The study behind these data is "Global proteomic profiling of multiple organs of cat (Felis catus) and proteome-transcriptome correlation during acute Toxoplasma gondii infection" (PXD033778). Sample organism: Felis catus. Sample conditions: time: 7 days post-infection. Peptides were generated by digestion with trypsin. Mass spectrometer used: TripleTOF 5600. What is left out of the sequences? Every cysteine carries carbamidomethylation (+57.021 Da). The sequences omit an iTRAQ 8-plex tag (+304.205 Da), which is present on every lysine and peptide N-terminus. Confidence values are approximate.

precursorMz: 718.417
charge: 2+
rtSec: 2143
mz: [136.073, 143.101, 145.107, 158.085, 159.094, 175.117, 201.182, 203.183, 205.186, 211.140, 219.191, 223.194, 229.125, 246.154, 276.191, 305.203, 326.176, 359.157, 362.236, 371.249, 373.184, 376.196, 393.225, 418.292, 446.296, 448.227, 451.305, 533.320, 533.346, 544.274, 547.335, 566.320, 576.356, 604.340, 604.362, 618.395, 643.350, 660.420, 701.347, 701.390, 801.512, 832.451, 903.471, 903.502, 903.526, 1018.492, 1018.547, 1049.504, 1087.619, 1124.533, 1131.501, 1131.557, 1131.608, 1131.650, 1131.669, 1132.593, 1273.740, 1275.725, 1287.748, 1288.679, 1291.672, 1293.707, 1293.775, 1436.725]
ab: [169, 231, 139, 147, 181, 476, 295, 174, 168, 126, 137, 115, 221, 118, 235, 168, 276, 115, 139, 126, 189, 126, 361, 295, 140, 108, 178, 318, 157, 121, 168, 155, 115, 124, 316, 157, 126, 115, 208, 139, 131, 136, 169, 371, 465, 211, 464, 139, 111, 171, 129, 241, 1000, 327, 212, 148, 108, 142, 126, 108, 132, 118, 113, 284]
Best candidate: LDAIPFQTAR (prob. 95%)
Chemical formula: C58[13C]7H106N17[15N]O18; Calculated monoisotopic mass: 1434.8138 Da; Intensity explained: 23%; Bond coverage: 5 of 9; Protein's organism: Felis catus; Residues whose order the peaks leave open: I4-T8
Ions assigned:
y1	175.117
y2-NH3	229.125
y2	246.154
PFQ internal	373.184
b1	418.292
b2	533.320
a3	576.356
b3	604.362
y7	832.451
y8	903.502
y9	1018.547